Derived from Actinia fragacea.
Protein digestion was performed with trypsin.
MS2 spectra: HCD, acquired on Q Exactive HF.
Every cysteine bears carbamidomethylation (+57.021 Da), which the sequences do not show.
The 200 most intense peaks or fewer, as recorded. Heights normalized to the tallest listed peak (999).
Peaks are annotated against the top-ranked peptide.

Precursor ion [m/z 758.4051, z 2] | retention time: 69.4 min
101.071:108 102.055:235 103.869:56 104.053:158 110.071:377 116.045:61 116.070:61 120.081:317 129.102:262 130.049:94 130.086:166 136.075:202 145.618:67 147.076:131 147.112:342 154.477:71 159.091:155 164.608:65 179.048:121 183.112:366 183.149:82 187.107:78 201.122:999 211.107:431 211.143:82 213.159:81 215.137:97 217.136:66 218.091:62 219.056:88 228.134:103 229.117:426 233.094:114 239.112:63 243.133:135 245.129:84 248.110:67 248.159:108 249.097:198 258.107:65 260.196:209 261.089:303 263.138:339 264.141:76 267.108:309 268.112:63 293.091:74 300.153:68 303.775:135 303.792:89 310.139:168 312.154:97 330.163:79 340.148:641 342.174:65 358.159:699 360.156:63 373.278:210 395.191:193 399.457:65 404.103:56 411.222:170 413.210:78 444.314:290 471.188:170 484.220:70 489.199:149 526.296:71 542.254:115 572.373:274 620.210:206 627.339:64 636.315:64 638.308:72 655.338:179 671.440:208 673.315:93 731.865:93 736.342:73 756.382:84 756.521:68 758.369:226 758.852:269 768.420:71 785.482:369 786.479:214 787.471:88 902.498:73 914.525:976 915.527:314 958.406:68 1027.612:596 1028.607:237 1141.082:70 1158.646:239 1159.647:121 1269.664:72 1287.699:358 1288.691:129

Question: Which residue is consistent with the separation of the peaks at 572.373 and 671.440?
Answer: The gap amounts to 99.067; the matching residue is valine (V) at residue mass 99.068.

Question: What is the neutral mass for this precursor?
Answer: By the relation M = (m/z − 1.00728) × 2, M is 1514.796 Da.

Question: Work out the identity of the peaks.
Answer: y1 at 147.112, y2 at 260.196, y3 at 373.278, y4 at 444.314, y5 at 572.373, y6 at 671.440, y7 at 785.482, y8 at 914.525, y9 at 1027.612, y10 at 1158.646, y11 at 1287.699, b2 at 229.117, b3 at 358.159, b4 at 489.199, y1-H2O at 129.102, y1-NH3 at 130.086, b2-H2O at 211.107, b3-H2O at 340.148, b4-H2O at 471.188, a1 at 102.055, a2 at 201.122, a3 at 330.163, internal IE-CO at 215.137, internal MI-CO at 217.136, internal VQ at 228.134, internal EM-CO at 233.094, internal IE at 243.133, internal MI at 245.129, internal EM at 261.089, internal NVQ at 342.174, internal VEM at 360.156, internal NVQA at 413.210, immonium Q at 101.071, immonium M at 104.053, y7 M+1 at 786.479, y8 M+1 at 915.527, y9 M+1 at 1028.607, y10 M+1 at 1159.647

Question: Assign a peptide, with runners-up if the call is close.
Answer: EVEMIENVQALLK, 99%

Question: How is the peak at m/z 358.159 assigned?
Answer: The ion b3 accounts for m/z 358.159: the first 3 residues (EVE), charge 1+.

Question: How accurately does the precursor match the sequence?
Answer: theoretical_mz=758.4080; error=-3.8 ppm.